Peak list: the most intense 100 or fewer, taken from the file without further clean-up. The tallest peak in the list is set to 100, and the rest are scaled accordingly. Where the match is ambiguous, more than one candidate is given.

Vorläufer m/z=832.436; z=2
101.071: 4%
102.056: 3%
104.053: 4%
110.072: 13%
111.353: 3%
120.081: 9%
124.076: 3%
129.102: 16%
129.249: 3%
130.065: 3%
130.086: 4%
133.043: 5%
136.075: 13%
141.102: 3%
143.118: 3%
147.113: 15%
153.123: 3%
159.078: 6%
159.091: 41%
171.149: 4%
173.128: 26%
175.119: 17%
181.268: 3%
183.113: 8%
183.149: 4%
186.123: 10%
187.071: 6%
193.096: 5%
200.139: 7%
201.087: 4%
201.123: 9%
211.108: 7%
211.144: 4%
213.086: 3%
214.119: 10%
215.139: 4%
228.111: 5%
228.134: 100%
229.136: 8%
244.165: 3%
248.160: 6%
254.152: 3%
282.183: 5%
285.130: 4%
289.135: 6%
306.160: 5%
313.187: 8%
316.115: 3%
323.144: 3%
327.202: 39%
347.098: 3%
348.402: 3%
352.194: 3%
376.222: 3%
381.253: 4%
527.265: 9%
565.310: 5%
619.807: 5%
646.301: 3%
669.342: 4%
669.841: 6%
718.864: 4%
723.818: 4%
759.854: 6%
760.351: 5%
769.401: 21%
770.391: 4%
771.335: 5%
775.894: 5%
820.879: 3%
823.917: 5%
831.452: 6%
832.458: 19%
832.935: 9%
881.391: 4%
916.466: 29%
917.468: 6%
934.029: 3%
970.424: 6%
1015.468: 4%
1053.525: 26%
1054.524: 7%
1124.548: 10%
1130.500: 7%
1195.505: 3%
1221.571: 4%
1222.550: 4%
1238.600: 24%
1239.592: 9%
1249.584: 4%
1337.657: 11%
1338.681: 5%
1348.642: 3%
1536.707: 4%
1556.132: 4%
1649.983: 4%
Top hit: INVVNAHFGFNLYR [99%]
Elemental formula: C78H114N22O19; Monoisotopic mass: 1662.8631 Da; Share of listed intensity explained: 54%; Bond coverage: 10 of 13; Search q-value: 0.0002; Protein match: Heparin cofactor 2 (LOC106603687, A0A1S3RLE8); Precursor neutral mass: 1662.857 Da
Assigned peaks: 175.119 y(1), 565.310 y(4), 769.401 y(6), 916.466 y(7), 1053.525 y(8), 527.265 y(8)(2+), 1124.548 y(9), 1238.600 y(10), 619.807 y(10)(2+), 1337.657 y(11), 669.342 y(11)(2+), 718.864 y(12)(2+), 775.894 y(13)(2+), 228.134 b(2), 327.202 b(3), 1221.571 y(10)-NH3, 211.108 b(2)-NH3, 200.139 a(2), 823.917 precursor-NH3(2+), 186.123 internal NV-CO, 214.119 internal NV, 313.187 internal NVV, 323.144 internal NAH, 110.072 H immonium, 120.081 F immonium, 136.075 Y immonium, 229.136 b(2) isotope, 669.841 y(11)(2+) isotope, 917.468 y(7) isotope, 1054.524 y(8) isotope, 1239.592 y(10) isotope

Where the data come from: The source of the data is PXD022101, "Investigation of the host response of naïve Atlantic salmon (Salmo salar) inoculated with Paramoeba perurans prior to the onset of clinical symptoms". The sample was prepared from Salmo salar. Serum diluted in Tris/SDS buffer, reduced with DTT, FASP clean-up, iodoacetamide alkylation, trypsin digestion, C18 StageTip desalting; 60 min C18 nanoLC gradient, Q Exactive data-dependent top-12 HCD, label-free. Sample conditions: material: blood serum. Protease: trypsin. The measurements used Q Exactive as the mass spectrometer and HCD for fragmentation.